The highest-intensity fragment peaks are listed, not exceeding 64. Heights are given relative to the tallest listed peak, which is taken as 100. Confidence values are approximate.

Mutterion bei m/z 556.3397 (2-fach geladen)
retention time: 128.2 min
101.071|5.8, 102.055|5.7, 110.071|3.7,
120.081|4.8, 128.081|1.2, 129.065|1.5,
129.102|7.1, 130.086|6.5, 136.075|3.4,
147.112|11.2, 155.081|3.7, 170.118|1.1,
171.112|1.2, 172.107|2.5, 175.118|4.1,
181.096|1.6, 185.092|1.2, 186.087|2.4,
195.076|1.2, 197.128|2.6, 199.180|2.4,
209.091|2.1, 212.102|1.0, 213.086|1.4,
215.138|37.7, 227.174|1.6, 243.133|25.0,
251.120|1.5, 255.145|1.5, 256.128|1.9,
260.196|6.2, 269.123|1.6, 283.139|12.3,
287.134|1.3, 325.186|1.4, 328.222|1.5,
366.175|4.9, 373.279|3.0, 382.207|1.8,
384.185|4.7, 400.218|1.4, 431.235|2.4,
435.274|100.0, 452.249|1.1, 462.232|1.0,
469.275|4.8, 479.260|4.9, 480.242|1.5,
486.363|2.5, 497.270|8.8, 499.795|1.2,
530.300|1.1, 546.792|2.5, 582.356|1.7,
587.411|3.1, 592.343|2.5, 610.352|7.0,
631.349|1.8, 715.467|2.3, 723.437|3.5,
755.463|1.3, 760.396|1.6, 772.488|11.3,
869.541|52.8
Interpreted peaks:
- 435.274: y8(2+)
- 869.541: y8
- 215.138: a2
- 243.133: b2
- 283.139: int. PGQ
- 772.488: y7
- 147.112: y1
- 497.270: int. PGQTL
- 129.102: y1-H2O
- 610.352: int. PGQTLI
- 130.086: y1-NH3
- 260.196: y2
- 101.071: imm(Q)
- 102.055: imm(E)
- 384.185: int. PGQT
- 155.081: int. PG
- 587.411: y5
- 373.279: y3
- 486.363: y4
- 186.087: int. GQ
- 199.180: int. LI-CO
- 715.467: y6
- 269.123: int. GQT-H2O
- 227.174: int. LI
- 328.222: int. TLI
- 400.218: int. GQTL
- 287.134: int. GQT
- 755.463: y7-NH3
- 499.795: y9(2+)
What it could be:
#1 IEPGQTLIIK 99%
Modifications: none | Formula: C51H90N12O15 | Monoisotopic mass: 1110.6649 Da | Mass error: -0.0 ppm | Bond coverage: 9 of 9 | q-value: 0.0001 | Protein: Galectin (bma-lec-1, A0A0K0JMF7) | Species: Brugia malayi | Measured neutral mass: 1110.665 Da | Order taken from the database: none

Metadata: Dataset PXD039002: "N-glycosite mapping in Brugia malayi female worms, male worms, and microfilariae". The sample material stems from Brugia malayi. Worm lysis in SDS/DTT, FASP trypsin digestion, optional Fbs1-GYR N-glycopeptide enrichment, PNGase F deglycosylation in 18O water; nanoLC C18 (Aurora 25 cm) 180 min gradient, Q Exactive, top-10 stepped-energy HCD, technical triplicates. The sample: material: whole worms; time: adult male; treatment: PNGase F deglycosylation in 18O water; extract: total tryptic peptides (no enrichment). Enzyme: trypsin. Acquired on Q Exactive.